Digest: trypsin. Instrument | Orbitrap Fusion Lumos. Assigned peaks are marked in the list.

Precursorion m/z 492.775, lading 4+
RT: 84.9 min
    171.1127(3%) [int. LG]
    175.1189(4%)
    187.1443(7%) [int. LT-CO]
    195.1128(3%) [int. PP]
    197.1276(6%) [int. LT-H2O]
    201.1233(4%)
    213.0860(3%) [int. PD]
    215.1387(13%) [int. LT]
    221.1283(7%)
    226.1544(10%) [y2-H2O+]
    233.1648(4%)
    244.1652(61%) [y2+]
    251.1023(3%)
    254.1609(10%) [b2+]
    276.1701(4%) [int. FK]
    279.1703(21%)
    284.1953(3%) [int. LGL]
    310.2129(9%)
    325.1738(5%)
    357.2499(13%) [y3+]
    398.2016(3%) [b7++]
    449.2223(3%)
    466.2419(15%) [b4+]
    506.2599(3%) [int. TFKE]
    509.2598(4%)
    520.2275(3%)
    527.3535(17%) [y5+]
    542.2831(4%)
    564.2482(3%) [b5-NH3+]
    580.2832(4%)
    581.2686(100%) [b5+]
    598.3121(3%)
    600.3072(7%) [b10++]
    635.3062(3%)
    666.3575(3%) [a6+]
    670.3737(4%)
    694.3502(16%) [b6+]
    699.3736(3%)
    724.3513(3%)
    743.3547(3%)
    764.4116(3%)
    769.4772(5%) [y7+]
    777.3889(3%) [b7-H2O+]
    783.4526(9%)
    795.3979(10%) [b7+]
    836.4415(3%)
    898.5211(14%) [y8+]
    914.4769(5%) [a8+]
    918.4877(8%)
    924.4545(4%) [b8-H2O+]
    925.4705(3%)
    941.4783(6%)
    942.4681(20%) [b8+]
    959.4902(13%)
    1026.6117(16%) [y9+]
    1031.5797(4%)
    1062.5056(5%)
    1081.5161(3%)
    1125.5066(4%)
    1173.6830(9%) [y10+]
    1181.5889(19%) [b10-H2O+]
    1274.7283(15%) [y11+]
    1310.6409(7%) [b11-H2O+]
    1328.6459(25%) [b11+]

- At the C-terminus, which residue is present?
  K, lysine.

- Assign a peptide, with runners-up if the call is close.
  RPPDDLTFKEELGLIPK (confidence 99%)

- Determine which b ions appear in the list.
  b2, b4, b5, b6, b7, b8, b10 and b11.

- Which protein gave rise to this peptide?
  glutathione transferase (g.26285, A0A1B6FV10, Cuerna arida), residues 123 to 139.

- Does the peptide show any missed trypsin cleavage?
  The chain stayed uncut after K9, which makes 1.